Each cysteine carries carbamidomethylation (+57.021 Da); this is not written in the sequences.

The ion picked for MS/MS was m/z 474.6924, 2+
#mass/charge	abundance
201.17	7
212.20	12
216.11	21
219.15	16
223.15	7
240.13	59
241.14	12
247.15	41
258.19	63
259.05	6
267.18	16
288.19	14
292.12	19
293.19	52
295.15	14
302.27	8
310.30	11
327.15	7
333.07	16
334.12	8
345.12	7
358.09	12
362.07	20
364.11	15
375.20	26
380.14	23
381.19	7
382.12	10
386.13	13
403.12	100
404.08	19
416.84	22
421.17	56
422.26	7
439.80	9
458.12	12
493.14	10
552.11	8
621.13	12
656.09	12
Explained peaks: 240.13 is b2-H2O+, 258.19 is b2+, 292.12 is y2-H2O+, 310.30 is y2+, 380.14 is y3-NH3+, 381.19 is y3-NH3+ M+1, 403.12 is b3-H2O+, 421.17 is b3+, 422.26 is b3+ M+1, 552.11 is b4+
Peptide call: EQYMSQY, very likely
Modifications: none; Chemical formula: C41H57N9O15S; Error: +0.8 ppm; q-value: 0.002; From protein: Glutamine synthetase (glnA, P12425)

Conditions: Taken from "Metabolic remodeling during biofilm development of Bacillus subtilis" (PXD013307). Source organism: Bacillus subtilis subsp. subtilis NCIB 3610 = ATCC 6051 = DSM 10. The peptides result from digestion with trypsin. MS2 fragmentation method: HCD. The fragment scans are low resolution (about ±0.5 m/z).